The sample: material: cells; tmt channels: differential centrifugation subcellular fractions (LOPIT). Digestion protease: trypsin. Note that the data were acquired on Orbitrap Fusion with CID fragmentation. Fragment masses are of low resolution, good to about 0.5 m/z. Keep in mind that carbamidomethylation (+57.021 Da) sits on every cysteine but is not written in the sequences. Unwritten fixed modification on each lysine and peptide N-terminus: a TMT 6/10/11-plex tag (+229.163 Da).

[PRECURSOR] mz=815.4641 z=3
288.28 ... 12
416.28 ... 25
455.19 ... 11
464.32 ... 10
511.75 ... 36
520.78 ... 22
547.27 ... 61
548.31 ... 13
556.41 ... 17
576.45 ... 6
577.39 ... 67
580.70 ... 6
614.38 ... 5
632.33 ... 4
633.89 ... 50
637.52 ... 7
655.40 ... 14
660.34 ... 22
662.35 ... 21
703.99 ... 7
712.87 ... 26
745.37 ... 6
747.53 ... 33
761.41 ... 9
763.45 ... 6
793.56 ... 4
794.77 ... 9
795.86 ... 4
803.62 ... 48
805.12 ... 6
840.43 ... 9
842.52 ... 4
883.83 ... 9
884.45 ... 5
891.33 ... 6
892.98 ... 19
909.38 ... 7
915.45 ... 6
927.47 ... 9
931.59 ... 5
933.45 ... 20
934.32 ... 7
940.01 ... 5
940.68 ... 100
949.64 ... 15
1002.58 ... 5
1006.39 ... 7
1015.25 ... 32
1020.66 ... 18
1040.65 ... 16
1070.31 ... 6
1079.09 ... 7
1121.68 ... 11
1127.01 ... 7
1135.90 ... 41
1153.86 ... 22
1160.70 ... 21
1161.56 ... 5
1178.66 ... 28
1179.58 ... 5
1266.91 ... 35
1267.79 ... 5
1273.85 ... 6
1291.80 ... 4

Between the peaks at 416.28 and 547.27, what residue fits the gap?
Delta = 130.99; match: methionine (M) (residue mass 131.04).

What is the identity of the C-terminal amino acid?
Arginine (R)

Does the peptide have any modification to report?
None.

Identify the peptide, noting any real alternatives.
GVAVVGQSLLIGTSDGTLMQLR (prob. 99%)

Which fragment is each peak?
288.28 is y2; 416.28 is y3; 547.27 is y4; 660.34 is y5; 761.41 is y6; 933.45 is y8; 1020.66 is y9; 1121.68 is y10; 1178.66 is y11; 1291.80 is y12; 556.41 is b4; 655.40 is b5; 840.43 is b7; 927.47 is b8; 464.32 is b8(2+); 1040.65 is b9; 1153.86 is b10; 577.39 is b10(2+); 1266.91 is b11; 633.89 is b11(2+); 662.35 is b12(2+); 712.87 is b13(2+); 842.52 is b16(2+); 892.98 is b17(2+); 949.64 is b18(2+); 1015.25 is b19(2+); 1079.09 is b20(2+); 1135.90 is b21(2+); 915.45 is y8-H2O; 1002.58 is y9-H2O; 703.99 is b13-H2O(2+); 747.53 is b14-H2O(2+); 805.12 is b15-H2O(2+); 940.68 is b18-H2O(2+); 1070.31 is b20-H2O(2+); 548.31 is y4 iso1; 934.32 is y8 iso1; 1179.58 is y11 iso1; 1267.79 is b11 iso1

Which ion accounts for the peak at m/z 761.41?
What appears at m/z 761.41 is y6, namely the last 6 residues (TLMQLR), charge 1+.